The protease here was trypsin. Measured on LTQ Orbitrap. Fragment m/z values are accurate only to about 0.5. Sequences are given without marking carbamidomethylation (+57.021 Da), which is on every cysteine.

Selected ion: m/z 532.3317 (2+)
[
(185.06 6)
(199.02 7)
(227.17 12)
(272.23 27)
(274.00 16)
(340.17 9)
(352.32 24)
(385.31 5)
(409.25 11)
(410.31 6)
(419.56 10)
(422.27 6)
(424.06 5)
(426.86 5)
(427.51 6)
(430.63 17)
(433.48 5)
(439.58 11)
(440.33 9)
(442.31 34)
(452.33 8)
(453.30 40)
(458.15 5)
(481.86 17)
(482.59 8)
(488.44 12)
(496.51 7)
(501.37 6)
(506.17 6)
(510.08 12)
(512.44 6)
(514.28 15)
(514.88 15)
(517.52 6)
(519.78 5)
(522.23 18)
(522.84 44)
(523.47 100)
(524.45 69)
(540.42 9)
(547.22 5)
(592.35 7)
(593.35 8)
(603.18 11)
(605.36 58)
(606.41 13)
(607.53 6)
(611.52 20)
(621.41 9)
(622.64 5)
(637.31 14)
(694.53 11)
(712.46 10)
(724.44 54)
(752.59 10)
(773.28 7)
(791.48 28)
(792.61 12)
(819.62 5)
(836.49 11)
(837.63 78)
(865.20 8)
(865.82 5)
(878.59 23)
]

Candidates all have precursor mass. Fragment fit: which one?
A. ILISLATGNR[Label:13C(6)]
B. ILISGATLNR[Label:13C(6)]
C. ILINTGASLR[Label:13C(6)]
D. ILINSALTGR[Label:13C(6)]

Candidate A, ILISLATGNR[Label:13C(6)]. Series b and y, matched ions: 13 for A, 7 for B, 6 for C and 7 for D.

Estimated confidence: 0.99
Labelled peaks: 227.17 [b2], 340.17 [b3], 352.32 [y3], 409.25 [b4-H2O], 419.56 [y8++], 427.51 [b4], 453.30 [y4], 512.44 [a5], 523.47 [prec-H2O++], 540.42 [b5], 593.35 [b6-H2O], 611.52 [b6], 637.31 [y6], 694.53 [b7-H2O], 712.46 [b7], 724.44 [y7], 819.62 [y8-H2O], 837.63 [y8]